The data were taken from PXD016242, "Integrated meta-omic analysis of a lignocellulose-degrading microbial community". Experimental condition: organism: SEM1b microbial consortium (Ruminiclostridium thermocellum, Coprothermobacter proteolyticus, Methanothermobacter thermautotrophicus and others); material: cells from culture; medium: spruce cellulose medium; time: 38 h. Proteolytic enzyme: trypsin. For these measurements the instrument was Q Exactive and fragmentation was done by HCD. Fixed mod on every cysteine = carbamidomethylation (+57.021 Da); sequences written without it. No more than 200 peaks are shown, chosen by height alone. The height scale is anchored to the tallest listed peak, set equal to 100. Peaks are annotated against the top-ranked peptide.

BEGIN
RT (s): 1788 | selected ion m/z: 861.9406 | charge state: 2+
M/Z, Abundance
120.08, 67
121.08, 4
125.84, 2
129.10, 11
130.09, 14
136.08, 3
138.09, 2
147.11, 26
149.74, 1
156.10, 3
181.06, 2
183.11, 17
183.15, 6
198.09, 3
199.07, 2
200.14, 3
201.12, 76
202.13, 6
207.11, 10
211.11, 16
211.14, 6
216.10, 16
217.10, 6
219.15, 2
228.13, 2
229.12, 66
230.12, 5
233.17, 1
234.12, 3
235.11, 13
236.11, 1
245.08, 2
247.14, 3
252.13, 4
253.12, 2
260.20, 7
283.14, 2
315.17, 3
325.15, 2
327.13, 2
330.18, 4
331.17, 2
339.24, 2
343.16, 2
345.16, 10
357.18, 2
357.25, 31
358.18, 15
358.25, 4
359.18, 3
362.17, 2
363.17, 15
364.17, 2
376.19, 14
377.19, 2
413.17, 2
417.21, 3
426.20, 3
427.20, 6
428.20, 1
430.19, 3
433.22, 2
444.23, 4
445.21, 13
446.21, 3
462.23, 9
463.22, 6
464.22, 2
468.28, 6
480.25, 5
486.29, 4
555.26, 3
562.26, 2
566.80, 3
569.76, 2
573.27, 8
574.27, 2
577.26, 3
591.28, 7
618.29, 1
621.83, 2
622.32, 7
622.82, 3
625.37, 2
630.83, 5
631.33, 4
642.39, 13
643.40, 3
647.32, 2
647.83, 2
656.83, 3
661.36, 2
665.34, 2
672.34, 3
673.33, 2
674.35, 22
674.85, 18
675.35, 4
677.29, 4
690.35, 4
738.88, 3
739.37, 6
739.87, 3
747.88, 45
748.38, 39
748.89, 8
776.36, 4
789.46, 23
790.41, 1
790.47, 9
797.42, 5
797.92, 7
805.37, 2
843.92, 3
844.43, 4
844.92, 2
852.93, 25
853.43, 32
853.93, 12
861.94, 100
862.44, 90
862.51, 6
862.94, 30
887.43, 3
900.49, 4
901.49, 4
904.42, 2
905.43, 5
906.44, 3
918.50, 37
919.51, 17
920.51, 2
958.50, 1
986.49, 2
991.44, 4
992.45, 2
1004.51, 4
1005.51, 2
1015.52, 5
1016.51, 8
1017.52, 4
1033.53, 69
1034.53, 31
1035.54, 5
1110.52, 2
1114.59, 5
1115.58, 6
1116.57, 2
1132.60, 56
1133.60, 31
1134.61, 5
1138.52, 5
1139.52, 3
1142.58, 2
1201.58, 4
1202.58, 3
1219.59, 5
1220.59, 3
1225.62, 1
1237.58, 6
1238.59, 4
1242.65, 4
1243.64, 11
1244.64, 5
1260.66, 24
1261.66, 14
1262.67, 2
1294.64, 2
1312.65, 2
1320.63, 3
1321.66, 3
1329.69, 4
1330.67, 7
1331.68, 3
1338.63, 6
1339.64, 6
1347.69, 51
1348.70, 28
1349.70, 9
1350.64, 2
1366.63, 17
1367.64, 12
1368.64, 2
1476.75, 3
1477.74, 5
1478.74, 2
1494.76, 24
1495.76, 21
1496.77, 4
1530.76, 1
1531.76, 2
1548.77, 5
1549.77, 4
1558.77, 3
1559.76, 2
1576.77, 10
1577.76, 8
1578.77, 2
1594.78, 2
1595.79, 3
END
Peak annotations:
147.11: y1
260.20: y2
357.25: y3
486.29: y4
642.39: y5
789.46: y6
918.50: y7
1033.53: y8
1132.60: y9
566.80: y9++
1260.66: y10
630.83: y10++
1347.69: y11
674.35: y11++
1494.76: y12
747.88: y12++
797.42: y13++
229.12: b2
376.19: b3
463.22: b4
591.28: b5
690.35: b6
805.37: b7
1237.58: b10
1366.63: b11
1576.77: b13
129.10: y1-H2O
130.09: y1-NH3
339.24: y3-H2O
468.28: y4-H2O
625.37: y5-NH3
900.49: y7-H2O
1015.52: y8-H2O
1016.51: y8-NH3
1114.59: y9-H2O
1115.58: y9-NH3
1242.65: y10-H2O
1243.64: y10-NH3
621.83: y10-H2O++
622.32: y10-NH3++
1329.69: y11-H2O
1330.67: y11-NH3
665.34: y11-H2O++
1476.75: y12-H2O
1477.74: y12-NH3
738.88: y12-H2O++
739.37: y12-NH3++
211.11: b2-H2O
358.18: b3-H2O
445.21: b4-H2O
573.27: b5-H2O
672.34: b6-H2O
201.12: a2
1338.63: a11
1548.77: a13
852.93: precursor-H2O++
861.94: precursor++
183.15: internal PL-CO
198.09: internal SQ-H2O
200.14: internal QV-CO
207.11: internal FS-CO
211.14: internal PL
216.10: internal SQ
217.10: internal FS-H2O
219.15: internal VF-CO
228.13: internal QV
235.11: internal FS
245.08: internal DE
247.14: internal VF
315.17: internal SQV
343.16: internal QVD
345.16: internal FSQ-H2O
363.17: internal FSQ
430.19: internal SQVD
433.22: internal EFR
462.23: internal VFSQ
562.26: internal EFRE
120.08: F immonium
121.08: F immonium iso1
202.13: a2 iso1
230.12: b2 iso1
236.11: internal FS iso1
358.25: y3 iso1
359.18: b3-H2O iso1
364.17: internal FSQ iso1
377.19: b3 iso1
446.21: b4-H2O iso1
464.22: b4 iso1
574.27: b5-H2O iso1
622.82: y10-NH3++ iso1
631.33: y10++ iso1
643.40: y5 iso1
674.85: y11++ iso1
675.35: y11++ iso2
739.87: y12-NH3++ iso1
748.38: y12++ iso1
748.89: y12++ iso2
790.47: y6 iso1
797.92: y13++ iso1
853.43: precursor-H2O++ iso1
853.93: precursor-H2O++ iso2
862.44: precursor++ iso1
862.94: precursor++ iso2
919.51: y7 iso1
920.51: y7 iso2
1017.52: y8-NH3 iso1
1034.53: y8 iso1
1035.54: y8 iso2
1116.57: y9-NH3 iso1
1133.60: y9 iso1
1134.61: y9 iso2
1238.59: b10 iso1
1244.64: y10-NH3 iso1
1261.66: y10 iso1
1262.67: y10 iso2
1331.68: y11-NH3 iso1
1339.64: a11 iso1
1348.70: y11 iso1
1349.70: y11 iso2
1367.64: b11 iso1
1368.64: b11 iso2
1478.74: y12-NH3 iso1
1495.76: y12 iso1
1496.77: y12 iso2
1549.77: a13 iso1
1577.76: b13 iso1
1578.77: b13 iso2
ID: EVFSQVDEFREPLK
Probability correct: 99%
Chemical formula: C78H119N19O25
Error: +2.4 ppm
Intensity explained: 89%
Taxon: Methanothermobacter thermautotrophicus